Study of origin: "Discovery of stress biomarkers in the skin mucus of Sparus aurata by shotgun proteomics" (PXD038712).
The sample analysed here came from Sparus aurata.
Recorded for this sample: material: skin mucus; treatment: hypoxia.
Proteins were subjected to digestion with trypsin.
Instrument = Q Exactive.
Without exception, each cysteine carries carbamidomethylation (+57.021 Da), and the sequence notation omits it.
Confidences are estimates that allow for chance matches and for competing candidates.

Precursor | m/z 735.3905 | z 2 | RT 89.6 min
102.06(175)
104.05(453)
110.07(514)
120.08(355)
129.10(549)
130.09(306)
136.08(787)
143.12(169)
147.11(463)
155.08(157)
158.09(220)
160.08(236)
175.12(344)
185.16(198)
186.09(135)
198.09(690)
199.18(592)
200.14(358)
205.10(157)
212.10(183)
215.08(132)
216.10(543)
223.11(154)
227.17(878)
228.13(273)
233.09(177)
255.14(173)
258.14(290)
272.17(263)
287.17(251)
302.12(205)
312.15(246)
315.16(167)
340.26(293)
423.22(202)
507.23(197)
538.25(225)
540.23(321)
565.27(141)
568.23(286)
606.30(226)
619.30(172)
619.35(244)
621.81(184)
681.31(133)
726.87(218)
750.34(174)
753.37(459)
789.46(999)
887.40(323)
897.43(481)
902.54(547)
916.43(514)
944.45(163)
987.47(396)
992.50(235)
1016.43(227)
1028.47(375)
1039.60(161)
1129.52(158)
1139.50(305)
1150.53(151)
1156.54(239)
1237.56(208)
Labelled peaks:
imm(M)	104.05
imm(H)	110.07
imm(F)	120.08
y1-NH3	158.09
y1	175.12
y2-NH3	255.14
internal-GIS	258.14
y2	272.17
a5	540.23
b5	568.23
y5	619.35
b6	681.31
precursor-NH3²⁺	726.87
y7	789.46
y8	902.54
y9	1039.60
Putative peptide: MANNHIGISFIPR, probability 99%
Mods: none; Error: +3.8 ppm; Protein match: Filamin B (FLNB, A0A671XTP3); Position in protein: 1942-1954; Organism: Sparus aurata; Observed mass: 1468.766 Da; Residues whose order the peaks leave open: M1-N4, G7-I8, S9-I11
Likely interfering peptide: GSAVQMYPVDFEK (2+), giving y1 147.11, b3 216.10, b4 315.16, y3 423.22, y4 538.25, y7 897.43, y8 1028.47, y9 1156.54